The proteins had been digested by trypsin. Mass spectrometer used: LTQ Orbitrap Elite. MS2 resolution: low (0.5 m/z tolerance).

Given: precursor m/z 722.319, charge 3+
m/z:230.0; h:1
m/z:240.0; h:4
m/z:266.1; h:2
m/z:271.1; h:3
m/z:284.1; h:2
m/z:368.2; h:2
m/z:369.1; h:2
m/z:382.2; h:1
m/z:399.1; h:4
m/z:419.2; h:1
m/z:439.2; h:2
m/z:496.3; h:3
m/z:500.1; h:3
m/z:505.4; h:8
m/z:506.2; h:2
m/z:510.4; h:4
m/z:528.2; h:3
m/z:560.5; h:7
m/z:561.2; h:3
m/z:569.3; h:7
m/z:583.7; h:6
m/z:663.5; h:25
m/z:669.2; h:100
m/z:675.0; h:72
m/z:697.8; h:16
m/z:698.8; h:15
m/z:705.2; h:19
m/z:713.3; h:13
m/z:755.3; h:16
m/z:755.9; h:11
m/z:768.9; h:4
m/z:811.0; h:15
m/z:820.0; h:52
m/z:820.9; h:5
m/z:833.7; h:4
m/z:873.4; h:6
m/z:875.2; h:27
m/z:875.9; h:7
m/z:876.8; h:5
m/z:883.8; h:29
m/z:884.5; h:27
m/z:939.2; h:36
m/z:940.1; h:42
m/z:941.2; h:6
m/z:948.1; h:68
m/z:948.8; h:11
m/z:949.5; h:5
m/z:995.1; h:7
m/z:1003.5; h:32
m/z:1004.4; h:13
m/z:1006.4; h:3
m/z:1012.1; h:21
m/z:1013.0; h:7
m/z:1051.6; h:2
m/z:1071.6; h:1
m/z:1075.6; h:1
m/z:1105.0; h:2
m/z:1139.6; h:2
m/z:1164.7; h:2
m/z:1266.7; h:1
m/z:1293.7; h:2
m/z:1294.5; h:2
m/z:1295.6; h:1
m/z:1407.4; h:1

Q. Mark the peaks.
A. y2 (284.1), y4 (500.1), y7 (873.4), y8++ (505.4), y9++ (569.3), y11++ (697.8), y12++ (755.3), y13++ (820.0), y14++ (883.8), y15++ (948.1), y16++ (1012.1), y16+++ (675.0), b3 (271.1), b4 (399.1), b13++ (768.9), b14++ (833.7), y9-H2O++ (560.5), y13-H2O++ (811.0), y16-H2O+++ (669.2), b5-NH3 (510.4), y14-H2O++ or y14-NH3++ (875.2)

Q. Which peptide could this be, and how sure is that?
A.
1) AAQQQEDQEQK[Label:13C(6)15N(2)]DEESEEK[Label:13C(6)15N(2)] (prob. 0.99)

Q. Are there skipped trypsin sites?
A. No missed cleavages.